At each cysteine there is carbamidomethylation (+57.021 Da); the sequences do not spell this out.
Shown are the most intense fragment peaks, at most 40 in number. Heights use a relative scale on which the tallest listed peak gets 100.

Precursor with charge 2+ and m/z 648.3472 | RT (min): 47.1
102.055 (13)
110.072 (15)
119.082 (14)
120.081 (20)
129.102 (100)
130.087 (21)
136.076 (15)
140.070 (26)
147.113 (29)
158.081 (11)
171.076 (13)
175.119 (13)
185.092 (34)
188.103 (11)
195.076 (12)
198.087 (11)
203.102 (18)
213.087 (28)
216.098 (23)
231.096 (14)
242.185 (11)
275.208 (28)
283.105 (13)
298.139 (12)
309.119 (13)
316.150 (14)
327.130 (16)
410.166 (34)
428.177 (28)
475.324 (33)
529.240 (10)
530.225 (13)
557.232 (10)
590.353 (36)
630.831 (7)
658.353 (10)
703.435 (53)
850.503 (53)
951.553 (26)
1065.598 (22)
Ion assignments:
102.055,a1
120.081,imm F
129.102,y1-H2O
130.087,y1-NH3
147.113,y1
188.103,internal TN-CO
198.087,internal TN-H2O
203.102,a2
213.087,b2-H2O
216.098,internal TN
231.096,b2
242.185,internal LK
275.208,y2
298.139,internal IDS-H2O
316.150,internal IDS
327.130,b3-H2O
428.177,b4-H2O
475.324,y4
590.353,y5
703.435,y6
850.503,y7
951.553,y8
1065.598,y9
Putative peptide: ETNTFIDSLKK
Chance of being right: 99%
Cleavages seen: 8 of 10
Measured neutral mass: 1294.680 Da

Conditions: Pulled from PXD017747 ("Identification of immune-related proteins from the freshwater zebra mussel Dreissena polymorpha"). The sample was obtained from Dreissena polymorpha. Digestion of the proteins employed trypsin. Instrument = Q Exactive HF.